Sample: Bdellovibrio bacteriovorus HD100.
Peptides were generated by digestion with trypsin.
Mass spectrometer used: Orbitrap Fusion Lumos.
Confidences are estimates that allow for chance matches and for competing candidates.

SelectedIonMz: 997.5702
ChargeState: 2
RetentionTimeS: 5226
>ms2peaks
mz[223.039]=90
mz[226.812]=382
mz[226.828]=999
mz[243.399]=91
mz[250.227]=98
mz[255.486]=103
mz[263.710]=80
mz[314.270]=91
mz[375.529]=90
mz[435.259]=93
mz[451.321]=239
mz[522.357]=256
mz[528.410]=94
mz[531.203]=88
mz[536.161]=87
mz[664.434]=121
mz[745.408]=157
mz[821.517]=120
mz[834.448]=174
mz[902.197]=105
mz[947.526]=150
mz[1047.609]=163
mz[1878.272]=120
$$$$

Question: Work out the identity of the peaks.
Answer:
451.321	y1
522.357	y2
821.517	y4
1047.609	y6
834.448	b4
947.526	b5

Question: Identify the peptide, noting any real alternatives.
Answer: {"(tmtpro)-QNWTIPEWLAK(tmtpro)": 0.99}

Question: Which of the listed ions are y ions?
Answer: y1, y2, y4 and y6.